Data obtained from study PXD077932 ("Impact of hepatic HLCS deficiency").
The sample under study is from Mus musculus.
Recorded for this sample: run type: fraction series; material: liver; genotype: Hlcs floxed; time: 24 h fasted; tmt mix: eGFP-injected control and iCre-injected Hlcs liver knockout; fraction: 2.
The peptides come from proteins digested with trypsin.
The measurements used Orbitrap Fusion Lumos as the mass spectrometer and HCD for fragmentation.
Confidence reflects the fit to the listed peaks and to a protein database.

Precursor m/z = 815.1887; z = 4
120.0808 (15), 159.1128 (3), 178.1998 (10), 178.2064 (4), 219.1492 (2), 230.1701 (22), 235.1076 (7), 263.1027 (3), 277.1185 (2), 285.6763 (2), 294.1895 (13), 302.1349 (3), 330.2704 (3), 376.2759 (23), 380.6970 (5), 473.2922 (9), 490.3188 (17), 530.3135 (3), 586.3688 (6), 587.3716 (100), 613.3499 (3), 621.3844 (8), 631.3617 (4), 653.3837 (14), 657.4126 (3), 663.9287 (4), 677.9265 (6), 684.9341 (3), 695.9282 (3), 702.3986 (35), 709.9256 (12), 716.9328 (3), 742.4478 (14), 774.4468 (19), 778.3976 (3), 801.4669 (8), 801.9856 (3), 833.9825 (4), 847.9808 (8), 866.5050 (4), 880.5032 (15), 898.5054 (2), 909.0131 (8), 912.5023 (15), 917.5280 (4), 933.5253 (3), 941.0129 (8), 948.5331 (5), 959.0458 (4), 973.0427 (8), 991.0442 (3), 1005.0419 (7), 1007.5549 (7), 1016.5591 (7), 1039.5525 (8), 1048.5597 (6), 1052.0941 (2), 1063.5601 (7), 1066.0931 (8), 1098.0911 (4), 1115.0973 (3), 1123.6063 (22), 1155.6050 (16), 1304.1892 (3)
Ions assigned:
ion	m/z
y1+	376.2759
y2+	490.3188
y3+	587.3716
y3++	294.1895
y4+	702.3986
y5+	801.4669
y6+	948.5331
y7+	1063.5601
b2+	473.2922
b3+	530.3135
b4+	631.3617
b5+	778.3976
b8++	653.3837
b9++	709.9256
b10++	774.4468
b11++	847.9808
b12++	912.5023
b13++	941.0129
b14++	1005.0419
b15++	1048.5597
b16++	1098.0911
b17++	1155.6050
y3-NH3++	285.6763
b4-H2O+	613.3499
b5-H2O++	380.6970
b15-H2O++	1039.5525
int(DF-CO)	235.1076
int(DF)	263.1027
int(EF)	277.1185
int(SVD)	302.1349
int(GK[TMT6plex]IE)	657.4126
Imm-F	120.0808
whole tag	230.1701
Putative peptide: DK[TMT6plex]GTM[Oxidation]LGK[TMT6plex]IEFEGQSVDFVDPNK[TMT6plex]
Match confidence: 98%
Could also be: none
Mods: a TMT 6/10/11-plex tag on K2, oxidation on M5, a TMT 6/10/11-plex tag on K8 and a TMT 6/10/11-plex tag on K23
Elemental formula: C136[13C]12H236N31[15N]3O45S
Monoisotopic mass: 3256.7258 Da
Mass error: -0.0 ppm
Intensity explained: 70%
Backbone bonds with an ion: 19 of 22
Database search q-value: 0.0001
Source protein: Carbamoyl-phosphate synthase [ammonia], mitochondrial (Cps1, Q8C196)
Position in protein: 175-197
Measured neutral mass: 3256.726 Da